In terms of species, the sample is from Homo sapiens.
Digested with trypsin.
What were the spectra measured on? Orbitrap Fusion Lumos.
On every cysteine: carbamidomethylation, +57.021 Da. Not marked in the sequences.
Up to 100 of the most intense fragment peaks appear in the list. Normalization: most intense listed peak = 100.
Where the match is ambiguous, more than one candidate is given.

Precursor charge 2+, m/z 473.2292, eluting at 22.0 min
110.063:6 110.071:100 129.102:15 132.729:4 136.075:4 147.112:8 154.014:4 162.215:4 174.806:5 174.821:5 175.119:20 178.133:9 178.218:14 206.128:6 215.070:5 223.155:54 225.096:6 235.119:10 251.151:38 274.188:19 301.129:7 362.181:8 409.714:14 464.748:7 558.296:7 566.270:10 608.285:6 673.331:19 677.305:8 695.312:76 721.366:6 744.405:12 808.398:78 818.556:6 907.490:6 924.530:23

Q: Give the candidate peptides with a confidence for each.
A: HLENNYR, probability 0.99

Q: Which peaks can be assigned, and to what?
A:
* 110.071 = H immonium
* 136.075 = Y immonium
* 175.119 = y1
* 223.155 = a2
* 251.151 = b2
* 362.181 = b3-H2O
* 566.270 = y4
* 608.285 = b5
* 677.305 = y5-H2O
* 695.312 = y5
* 808.398 = y6

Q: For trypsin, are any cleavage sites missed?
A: Count: 0.

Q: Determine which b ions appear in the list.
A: b2 and b5.

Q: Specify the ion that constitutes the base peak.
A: It is H immonium at m/z 110.071: the immonium ion of histidine.

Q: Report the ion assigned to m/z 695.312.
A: The peak at m/z 695.312 comes from y5, that is, the last 5 residues (ENNYR), charge 1+.